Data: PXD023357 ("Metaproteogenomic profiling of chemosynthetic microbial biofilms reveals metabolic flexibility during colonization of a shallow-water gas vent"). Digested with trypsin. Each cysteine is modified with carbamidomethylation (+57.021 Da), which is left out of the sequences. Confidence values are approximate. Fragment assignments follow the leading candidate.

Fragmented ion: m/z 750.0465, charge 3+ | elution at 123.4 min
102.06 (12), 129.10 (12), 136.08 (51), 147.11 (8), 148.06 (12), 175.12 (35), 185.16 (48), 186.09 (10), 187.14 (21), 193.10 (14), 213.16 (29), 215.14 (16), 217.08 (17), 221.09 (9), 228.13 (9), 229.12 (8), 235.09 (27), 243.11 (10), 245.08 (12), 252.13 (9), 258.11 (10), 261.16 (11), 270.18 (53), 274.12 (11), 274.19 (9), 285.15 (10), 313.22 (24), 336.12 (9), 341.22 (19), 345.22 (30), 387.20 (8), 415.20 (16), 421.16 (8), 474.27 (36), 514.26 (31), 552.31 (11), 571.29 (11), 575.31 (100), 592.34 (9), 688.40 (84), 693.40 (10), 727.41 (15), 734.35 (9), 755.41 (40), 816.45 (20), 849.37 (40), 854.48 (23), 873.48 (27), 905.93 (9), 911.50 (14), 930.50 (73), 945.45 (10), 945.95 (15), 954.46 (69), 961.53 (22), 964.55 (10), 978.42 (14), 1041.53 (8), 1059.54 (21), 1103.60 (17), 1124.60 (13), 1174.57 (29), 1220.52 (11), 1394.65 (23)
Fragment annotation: 102.06 = immonium E | 136.08 = immonium Y | 175.12 = y1 | 185.16 = a2 | 186.09 = internal GQ | 187.14 = internal LT-28 | 193.10 = internal GY-28 | 213.16 = b2 | 215.14 = internal LT | 217.08 = internal DE-28 | 221.09 = internal GY | 228.13 = internal VGA | 243.11 = internal GGQ | 245.08 = internal DE | 252.13 = internal PPG | 270.18 = b3 | 274.19 = y2 | 313.22 = a4 | 336.12 = internal GYD | 341.22 = b4 | 345.22 = y3 | 415.20 = internal PPGY | 474.27 = y4 | 514.26 = internal PPGYV | 571.29 = internal PPGYVG | 575.31 = y5 | 592.34 = b7 | 688.40 = y6 | 727.41 = a8 | 755.41 = b8 | 816.45 = y7 | 854.48 = b9 | 873.48 = y8 | 905.93 = y17^2 | 911.50 = b10 | 930.50 = y9 | 945.45 = y18-18^2 | 945.95 = y18-17^2 | 954.46 = y18^2 | 1041.53 = y10-18 | 1059.54 = y10 | 1174.57 = y11 | 1394.65 = y13
Proposed peptide: LVGAPPGYVGYDEGGQLTEAVR, probability 99%
Modified residues: none
Theoretical neutral mass: 2247.1172 Da
Intensity explained: 80%
Bonds covered: 19 of 21
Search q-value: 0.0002
Order not shown by the fragments: L1-V2, P6-G7